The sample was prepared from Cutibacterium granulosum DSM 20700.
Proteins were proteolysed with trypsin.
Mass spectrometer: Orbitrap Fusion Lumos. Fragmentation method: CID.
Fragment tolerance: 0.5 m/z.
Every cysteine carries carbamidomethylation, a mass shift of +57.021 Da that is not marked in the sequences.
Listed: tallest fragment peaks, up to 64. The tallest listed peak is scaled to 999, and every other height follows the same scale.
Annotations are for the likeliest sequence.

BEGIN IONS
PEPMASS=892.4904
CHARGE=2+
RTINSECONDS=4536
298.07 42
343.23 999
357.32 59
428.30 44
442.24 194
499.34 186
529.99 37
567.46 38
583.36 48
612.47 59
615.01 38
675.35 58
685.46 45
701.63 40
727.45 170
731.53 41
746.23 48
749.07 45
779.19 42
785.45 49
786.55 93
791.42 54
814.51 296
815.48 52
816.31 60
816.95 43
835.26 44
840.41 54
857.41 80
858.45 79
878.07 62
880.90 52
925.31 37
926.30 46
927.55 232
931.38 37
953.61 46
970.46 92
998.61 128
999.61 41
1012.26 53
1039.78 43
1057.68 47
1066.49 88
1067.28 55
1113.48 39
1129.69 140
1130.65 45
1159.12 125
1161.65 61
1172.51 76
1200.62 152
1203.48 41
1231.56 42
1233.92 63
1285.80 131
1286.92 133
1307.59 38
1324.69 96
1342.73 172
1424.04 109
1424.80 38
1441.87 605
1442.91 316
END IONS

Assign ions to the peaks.
* 343.23 = y3
* 442.24 = y4
* 499.34 = y5
* 612.47 = y6
* 727.45 = y7
* 814.51 = y8
* 927.55 = y9
* 998.61 = y10
* 1129.69 = y11
* 1200.62 = y12
* 786.55 = b8
* 857.41 = b9
* 970.46 = b10
* 1057.68 = b11
* 1172.51 = b12
* 1285.80 = b13
* 1342.73 = b14
* 1441.87 = b15
* 567.46 = b6-NH3
* 840.41 = b9-NH3
* 953.61 = b10-NH3
* 1324.69 = b14-H2O
* 815.48 = y8 isotope
* 999.61 = y10 isotope
* 1130.65 = y11 isotope
* 1286.92 = b13 isotope
* 1442.91 = b15 isotope

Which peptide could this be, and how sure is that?
QSAALLAMALSDIGVPAR (prob. 99%)

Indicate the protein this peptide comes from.
Aspartokinase (H641_04079, U1EZF4), residues 76 to 93 (not unique: other genes encoding it, 1).

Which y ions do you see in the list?
y3, y4, y5, y6, y7, y8, y9, y10, y11 and y12.